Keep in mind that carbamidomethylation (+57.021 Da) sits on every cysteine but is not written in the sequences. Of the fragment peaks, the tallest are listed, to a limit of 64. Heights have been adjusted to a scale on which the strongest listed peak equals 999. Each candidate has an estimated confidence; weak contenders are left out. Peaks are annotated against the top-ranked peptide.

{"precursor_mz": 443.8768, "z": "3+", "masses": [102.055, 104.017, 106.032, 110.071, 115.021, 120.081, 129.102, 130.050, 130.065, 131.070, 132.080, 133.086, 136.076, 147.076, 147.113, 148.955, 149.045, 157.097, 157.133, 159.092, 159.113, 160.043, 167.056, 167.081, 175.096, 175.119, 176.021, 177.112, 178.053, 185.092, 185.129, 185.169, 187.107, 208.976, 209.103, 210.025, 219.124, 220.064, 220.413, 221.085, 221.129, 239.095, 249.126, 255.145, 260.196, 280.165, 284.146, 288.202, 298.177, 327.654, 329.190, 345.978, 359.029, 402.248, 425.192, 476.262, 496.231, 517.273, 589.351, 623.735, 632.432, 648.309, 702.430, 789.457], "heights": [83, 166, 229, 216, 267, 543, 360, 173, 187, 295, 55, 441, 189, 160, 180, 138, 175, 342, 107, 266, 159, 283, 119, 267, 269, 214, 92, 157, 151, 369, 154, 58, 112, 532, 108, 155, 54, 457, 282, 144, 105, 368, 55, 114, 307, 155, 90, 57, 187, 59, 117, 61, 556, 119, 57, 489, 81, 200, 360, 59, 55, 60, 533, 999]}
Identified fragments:
175.119: y1
288.202: y2
402.248: y3
517.273: y4
648.309: y5
425.192: b3
496.231: b4
110.071: imm(H)
159.092: imm(W)
Leading candidate: TWHAWMDNIR
Confidence: 90%
PTMs: none
Molecular formula: C60H84N18O15S
Bond coverage: 7 of 9
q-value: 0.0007
Organism: Homo sapiens
Precursor neutral mass: 1328.609 Da

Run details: Peptides were generated by digestion with trypsin. MS/MS acquired on Orbitrap Fusion. Fragment m/z values are singly charged equivalents where a charge could be assigned, and as recorded otherwise.